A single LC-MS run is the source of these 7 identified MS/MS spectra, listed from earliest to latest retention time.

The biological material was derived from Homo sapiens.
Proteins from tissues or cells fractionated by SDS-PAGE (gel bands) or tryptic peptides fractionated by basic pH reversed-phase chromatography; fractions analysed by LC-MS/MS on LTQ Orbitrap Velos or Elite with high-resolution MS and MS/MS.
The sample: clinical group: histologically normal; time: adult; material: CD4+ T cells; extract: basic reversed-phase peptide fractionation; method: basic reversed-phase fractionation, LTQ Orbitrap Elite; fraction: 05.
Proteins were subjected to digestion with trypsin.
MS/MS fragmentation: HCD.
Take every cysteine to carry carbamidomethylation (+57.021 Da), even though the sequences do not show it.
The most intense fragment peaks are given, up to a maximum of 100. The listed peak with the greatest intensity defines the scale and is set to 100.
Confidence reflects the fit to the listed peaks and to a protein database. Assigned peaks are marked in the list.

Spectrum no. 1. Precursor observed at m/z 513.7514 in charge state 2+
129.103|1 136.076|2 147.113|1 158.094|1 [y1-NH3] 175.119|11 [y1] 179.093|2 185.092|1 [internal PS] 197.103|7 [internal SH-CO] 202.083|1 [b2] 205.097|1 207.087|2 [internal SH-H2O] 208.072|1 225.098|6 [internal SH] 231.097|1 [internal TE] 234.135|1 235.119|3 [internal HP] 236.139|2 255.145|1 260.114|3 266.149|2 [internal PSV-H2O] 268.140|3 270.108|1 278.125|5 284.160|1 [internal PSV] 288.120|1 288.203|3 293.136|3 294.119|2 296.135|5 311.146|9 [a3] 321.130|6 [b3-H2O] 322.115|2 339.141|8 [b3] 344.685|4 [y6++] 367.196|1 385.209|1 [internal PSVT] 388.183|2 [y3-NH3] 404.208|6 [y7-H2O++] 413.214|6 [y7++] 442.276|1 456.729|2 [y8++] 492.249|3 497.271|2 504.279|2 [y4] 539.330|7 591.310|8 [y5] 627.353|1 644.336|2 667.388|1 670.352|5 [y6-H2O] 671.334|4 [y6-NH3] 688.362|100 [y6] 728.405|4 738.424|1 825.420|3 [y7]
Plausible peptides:
* [+43.0058]-ASHPSVTER (prob. 99%)
Measured neutral mass: 1025.488 Da

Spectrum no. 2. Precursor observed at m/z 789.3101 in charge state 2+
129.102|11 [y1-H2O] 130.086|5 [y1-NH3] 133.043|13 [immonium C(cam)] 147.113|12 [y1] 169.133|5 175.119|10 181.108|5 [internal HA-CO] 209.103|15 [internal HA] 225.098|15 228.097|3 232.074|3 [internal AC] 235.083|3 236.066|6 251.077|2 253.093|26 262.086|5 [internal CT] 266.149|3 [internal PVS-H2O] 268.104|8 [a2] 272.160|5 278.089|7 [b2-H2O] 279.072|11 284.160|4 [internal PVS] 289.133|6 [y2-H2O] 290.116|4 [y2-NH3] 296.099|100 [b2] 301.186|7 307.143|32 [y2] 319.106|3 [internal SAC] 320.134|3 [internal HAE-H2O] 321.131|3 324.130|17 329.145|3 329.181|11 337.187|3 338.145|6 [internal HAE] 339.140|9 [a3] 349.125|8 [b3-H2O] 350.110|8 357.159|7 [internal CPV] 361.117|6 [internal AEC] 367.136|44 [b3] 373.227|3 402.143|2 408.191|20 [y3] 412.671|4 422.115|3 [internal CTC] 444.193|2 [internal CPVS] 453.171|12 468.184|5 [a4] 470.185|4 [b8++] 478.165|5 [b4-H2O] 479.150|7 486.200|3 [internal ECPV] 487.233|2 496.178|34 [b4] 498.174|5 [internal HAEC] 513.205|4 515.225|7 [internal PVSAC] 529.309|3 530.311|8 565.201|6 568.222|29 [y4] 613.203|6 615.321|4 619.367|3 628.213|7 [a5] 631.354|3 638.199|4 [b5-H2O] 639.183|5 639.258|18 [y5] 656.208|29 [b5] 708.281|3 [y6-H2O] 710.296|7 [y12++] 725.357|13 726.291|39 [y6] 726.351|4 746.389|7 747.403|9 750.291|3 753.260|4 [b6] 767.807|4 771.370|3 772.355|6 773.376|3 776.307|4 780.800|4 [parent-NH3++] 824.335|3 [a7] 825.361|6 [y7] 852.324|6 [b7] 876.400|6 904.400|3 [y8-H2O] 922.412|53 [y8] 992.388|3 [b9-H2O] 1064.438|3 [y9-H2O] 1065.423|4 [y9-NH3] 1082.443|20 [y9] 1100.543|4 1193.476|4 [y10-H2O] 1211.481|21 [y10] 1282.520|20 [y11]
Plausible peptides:
* [+43.0058]-DHAECPVSACTCK (prob. 99%)
Measured neutral mass: 1576.606 Da

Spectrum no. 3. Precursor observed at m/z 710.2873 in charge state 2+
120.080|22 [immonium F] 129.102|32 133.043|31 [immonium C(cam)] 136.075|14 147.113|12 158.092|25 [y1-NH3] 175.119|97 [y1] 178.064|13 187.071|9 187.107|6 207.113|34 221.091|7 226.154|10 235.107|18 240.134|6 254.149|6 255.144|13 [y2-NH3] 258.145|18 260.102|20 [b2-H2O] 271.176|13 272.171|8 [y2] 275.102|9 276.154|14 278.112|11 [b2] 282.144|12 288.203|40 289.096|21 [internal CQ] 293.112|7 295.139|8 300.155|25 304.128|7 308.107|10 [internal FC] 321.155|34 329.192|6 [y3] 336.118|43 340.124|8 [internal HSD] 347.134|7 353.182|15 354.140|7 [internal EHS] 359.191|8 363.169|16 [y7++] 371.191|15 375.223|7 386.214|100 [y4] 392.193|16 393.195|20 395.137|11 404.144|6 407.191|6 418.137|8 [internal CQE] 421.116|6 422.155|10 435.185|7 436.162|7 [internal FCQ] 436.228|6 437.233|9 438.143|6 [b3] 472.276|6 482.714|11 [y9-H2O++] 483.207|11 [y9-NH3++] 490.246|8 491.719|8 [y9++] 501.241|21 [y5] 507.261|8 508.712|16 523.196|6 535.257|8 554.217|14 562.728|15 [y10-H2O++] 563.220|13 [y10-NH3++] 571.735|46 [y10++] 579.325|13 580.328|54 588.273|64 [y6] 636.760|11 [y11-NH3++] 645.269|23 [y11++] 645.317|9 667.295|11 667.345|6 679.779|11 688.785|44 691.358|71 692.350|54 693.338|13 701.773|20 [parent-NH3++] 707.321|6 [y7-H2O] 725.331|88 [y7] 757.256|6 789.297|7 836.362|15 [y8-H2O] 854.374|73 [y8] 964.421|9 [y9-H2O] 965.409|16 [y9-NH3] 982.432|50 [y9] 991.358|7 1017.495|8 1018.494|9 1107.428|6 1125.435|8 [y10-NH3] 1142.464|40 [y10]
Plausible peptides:
* [+43.0058]-SFCQEHSDGGPR (prob. 99%)
Measured neutral mass: 1418.560 Da

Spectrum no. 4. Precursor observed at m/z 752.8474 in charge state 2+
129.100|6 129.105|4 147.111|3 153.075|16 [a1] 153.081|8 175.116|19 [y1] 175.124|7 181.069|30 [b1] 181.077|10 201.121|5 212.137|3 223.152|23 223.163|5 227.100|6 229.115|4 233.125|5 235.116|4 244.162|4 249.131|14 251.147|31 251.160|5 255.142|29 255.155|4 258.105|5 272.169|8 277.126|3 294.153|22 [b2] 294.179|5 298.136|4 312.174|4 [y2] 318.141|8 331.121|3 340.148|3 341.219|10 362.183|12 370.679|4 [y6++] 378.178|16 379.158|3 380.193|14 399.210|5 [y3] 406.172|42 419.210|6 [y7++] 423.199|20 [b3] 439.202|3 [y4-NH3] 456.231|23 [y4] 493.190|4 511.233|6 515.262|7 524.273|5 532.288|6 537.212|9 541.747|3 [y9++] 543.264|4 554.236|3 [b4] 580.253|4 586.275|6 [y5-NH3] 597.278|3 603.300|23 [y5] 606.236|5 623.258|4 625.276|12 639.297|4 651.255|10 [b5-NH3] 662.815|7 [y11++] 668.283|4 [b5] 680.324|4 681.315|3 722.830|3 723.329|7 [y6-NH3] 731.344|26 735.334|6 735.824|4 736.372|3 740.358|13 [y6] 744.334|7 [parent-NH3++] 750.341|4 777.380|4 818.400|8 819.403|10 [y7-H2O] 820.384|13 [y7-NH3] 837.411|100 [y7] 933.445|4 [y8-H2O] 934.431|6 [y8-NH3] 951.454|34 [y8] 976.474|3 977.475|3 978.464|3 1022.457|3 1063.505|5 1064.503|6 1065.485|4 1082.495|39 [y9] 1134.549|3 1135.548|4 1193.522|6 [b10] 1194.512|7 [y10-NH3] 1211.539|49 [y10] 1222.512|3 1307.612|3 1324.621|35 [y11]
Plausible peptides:
* [+43.0058]-HLEMNPHFGSHR (prob. 99%)
Measured neutral mass: 1503.680 Da

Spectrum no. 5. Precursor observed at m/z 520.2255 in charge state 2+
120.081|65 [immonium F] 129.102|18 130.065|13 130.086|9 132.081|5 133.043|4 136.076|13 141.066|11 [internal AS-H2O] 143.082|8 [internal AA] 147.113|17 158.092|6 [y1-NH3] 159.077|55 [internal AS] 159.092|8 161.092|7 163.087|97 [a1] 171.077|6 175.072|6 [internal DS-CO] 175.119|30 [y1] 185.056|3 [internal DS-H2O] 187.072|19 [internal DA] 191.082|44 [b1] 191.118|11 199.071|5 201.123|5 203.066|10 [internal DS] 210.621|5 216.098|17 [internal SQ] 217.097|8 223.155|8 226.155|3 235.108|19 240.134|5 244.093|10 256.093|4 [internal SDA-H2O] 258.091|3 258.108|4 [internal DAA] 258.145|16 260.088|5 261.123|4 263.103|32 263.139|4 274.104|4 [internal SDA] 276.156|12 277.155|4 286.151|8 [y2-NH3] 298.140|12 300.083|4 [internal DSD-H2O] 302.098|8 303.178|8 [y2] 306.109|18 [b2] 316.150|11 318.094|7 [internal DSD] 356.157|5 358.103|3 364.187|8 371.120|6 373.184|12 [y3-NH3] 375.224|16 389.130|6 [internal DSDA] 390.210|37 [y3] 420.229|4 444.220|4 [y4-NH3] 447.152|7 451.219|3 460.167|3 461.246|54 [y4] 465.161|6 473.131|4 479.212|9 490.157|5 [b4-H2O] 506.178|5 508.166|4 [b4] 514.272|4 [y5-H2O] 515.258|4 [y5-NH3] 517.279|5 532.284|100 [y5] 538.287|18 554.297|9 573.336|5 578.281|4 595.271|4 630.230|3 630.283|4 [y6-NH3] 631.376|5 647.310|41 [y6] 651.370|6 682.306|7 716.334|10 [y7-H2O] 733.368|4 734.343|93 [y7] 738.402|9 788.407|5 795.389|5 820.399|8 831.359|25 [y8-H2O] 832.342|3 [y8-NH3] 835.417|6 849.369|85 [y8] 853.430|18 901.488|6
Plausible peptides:
* [+43.0058]-FDSDAASQR (prob. 99%)
Measured neutral mass: 1038.436 Da

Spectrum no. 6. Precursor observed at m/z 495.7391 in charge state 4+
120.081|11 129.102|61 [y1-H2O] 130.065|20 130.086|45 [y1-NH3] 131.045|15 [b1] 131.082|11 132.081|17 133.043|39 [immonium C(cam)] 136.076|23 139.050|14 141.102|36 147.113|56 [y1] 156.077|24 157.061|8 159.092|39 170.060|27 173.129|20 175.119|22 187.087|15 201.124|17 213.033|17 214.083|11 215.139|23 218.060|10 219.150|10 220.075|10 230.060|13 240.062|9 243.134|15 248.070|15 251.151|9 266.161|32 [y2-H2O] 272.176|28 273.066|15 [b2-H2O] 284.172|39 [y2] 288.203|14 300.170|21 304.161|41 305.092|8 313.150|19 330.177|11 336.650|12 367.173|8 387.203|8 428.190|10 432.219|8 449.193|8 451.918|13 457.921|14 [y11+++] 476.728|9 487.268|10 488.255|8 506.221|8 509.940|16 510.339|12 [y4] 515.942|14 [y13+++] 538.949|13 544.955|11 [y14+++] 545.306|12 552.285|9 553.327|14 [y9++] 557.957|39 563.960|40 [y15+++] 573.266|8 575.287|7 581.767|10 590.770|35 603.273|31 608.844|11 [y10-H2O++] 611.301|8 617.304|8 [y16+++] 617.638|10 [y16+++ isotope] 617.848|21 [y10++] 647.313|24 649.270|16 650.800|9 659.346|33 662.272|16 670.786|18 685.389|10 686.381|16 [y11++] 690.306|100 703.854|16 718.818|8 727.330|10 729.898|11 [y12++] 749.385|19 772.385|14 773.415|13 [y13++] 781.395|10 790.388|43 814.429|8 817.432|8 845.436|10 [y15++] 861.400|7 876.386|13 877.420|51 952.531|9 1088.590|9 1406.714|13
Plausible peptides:
* [+43.0058]-SCGSSSHENRPLDLLHK (prob. 99%)
Measured neutral mass: 1978.927 Da

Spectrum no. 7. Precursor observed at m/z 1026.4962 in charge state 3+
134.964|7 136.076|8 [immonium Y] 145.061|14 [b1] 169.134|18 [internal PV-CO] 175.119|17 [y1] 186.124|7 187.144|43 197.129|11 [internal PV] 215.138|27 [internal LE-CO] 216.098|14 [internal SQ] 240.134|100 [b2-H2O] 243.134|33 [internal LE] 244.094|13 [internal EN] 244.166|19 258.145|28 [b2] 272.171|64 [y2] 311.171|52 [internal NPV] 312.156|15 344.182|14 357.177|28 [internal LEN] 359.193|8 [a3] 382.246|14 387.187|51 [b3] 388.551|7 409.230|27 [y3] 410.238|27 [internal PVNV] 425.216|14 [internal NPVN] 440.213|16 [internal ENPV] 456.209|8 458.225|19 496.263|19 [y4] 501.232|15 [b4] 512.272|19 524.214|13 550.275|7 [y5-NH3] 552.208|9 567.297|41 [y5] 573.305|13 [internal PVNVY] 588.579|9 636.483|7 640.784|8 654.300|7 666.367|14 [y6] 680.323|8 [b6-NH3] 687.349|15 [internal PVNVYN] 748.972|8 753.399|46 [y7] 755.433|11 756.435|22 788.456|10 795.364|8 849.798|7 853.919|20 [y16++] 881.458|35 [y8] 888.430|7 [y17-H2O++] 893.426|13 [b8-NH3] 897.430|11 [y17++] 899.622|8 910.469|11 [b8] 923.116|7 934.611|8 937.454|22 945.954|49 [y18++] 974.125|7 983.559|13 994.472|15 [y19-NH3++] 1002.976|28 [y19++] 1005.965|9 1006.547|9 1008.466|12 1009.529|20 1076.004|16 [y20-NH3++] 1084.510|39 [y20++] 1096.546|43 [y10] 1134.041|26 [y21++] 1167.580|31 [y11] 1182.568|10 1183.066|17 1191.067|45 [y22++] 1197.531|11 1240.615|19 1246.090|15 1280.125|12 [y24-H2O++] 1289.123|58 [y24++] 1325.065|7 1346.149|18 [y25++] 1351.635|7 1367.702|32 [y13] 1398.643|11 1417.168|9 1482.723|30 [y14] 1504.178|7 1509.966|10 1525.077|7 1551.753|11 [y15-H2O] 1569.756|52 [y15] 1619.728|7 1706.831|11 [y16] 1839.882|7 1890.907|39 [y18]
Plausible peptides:
* [+43.0058]-TLENPVNVYNPSHSDSLASQQSVASHPR (prob. 99%)
Measured neutral mass: 3076.467 Da